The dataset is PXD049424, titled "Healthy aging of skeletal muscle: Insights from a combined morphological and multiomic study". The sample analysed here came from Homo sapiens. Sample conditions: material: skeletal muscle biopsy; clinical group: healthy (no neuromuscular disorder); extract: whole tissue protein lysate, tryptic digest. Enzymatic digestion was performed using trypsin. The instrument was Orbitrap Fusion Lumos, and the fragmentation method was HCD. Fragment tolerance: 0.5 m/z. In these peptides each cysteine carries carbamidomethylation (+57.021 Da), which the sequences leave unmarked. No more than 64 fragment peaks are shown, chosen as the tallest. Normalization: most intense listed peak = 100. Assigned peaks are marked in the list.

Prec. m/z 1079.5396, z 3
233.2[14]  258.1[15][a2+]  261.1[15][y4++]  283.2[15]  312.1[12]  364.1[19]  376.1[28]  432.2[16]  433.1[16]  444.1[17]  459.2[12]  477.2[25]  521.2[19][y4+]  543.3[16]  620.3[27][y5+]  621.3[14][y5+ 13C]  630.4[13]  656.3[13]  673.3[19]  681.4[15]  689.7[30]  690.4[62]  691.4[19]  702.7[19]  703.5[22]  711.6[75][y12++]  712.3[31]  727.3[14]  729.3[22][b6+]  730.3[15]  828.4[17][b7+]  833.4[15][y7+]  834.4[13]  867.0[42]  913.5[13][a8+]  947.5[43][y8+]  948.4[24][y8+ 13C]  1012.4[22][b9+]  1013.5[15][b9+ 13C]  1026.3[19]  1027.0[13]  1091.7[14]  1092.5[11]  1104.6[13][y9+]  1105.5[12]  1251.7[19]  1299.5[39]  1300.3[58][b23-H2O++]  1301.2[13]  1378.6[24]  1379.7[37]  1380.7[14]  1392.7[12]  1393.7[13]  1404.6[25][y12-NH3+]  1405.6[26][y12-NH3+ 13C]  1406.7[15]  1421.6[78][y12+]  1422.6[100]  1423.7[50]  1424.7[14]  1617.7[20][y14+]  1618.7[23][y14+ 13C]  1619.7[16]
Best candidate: WVDTQVVLAMPYDTPVPGYR[Deamidated]NNVVNTMR
Probability correct: 40%
Neutral mass: 3235.597 Da